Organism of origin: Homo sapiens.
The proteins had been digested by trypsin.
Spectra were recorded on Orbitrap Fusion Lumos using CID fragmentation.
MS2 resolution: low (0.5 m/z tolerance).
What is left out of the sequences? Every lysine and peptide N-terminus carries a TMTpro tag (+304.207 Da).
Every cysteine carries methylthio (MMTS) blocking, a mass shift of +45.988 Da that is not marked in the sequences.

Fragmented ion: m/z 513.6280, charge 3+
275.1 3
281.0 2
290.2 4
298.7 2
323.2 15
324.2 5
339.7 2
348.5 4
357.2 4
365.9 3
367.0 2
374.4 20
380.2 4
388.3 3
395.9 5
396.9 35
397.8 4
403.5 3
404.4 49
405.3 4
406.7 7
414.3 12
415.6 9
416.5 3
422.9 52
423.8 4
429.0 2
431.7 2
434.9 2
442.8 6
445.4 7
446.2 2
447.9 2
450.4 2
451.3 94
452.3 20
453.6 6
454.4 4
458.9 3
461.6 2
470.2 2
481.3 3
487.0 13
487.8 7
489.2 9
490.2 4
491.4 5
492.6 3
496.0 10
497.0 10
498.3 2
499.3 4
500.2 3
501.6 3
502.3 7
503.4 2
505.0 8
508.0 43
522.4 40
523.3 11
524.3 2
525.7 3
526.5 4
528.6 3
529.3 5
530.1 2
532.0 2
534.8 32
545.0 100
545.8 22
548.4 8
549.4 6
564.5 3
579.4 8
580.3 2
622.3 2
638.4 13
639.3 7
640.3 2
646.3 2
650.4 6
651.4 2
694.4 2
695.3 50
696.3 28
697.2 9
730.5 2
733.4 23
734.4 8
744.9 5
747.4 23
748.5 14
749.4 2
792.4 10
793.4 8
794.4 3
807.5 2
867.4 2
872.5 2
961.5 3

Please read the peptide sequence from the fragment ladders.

The precursor, m/z 513.6280 with charge state 3+, has neutral mass 1537.862 Da.

Reading the y ions from the C-terminus, with water plus a proton (19.018) as the start:
y1 451.3: +432.3 = K(+304.21)
y2 522.4: +71.1 = A
y3 650.4: +128.0 = Q
y4 747.4: +97.0 = P
Mass difference, last y ion to MH+: 791.5 = residues not identified by this step

Series: b; read from: N-terminus; start: a proton (1.007):
b2 489.2: +488.2 = a mass that would fit A + L/I, or P + S, after taking off the terminal +304.21
b3 638.4: +149.2 = C(+45.99)
b4 695.3: +56.9 = G
b5 792.4: +97.1 = P

These singly charged ions give only part of the sequence: {488.2}CGPPQAK.

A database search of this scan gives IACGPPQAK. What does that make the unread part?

488.2 = (tmtpro)-IA (calculated 488.328)
The whole peptide comes to 1537.861 Da, against 1537.862 measured.

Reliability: firm
Peak assignments:
mz,ion
374.4,y4++
396.9,b5++
422.9,y5++
451.3,y1+
452.3,y1+ isotope
489.2,b2+
490.2,b2+ isotope
508.0,p-H2O+++
522.4,y2+
523.3,y2+ isotope
525.7,y7++
545.0,b8++
638.4,b3+
639.3,b3+ isotope
650.4,y3+
651.4,y3+ isotope
695.3,b4+
696.3,b4+ isotope
747.4,y4+
748.5,y4+ isotope
792.4,b5+